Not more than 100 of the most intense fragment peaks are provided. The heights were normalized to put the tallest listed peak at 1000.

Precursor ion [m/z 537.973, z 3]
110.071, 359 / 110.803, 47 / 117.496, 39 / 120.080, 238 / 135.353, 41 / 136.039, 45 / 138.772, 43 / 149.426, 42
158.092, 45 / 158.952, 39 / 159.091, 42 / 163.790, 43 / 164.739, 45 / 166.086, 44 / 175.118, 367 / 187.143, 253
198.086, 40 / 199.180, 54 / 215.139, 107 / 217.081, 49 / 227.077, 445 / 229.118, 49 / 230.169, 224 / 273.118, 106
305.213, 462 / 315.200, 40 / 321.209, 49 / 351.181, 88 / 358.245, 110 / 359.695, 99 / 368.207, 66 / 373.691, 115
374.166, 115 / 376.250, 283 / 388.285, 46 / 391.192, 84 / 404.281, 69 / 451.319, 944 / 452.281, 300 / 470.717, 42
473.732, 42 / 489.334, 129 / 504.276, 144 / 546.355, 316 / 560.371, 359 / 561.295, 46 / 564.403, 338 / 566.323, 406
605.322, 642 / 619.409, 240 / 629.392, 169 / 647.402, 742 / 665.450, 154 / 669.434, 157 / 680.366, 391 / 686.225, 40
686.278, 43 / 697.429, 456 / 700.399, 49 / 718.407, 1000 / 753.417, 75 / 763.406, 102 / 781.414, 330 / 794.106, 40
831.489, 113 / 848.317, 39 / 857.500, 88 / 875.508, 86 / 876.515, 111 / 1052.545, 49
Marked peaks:
120.080  imm F
158.092  y1-NH3
175.118  y1
273.118  y2-NH3
305.213  cleaved tag
374.166  y3-NH3
391.192  y3
452.281  b1
504.276  y4
566.323  b2
605.322  y5
680.366  b3
700.399  y6-H2O
718.407  y6
753.417  a4
763.406  b4-H2O
781.414  b4
831.489  y7
Rank 1: (+304.21)-FNNTIITITDR, very strong, 99%
PTMs: a TMTpro tag on the N-terminus
Chemical formula: C65[13C]7H119N17[15N]2O22
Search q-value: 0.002
Observed mass: 1610.897 Da

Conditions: The protein sample was treated with trypsin for digestion. For these measurements the instrument was Orbitrap Exploris 480. Charge deconvolution was applied to those fragments whose charge was readable.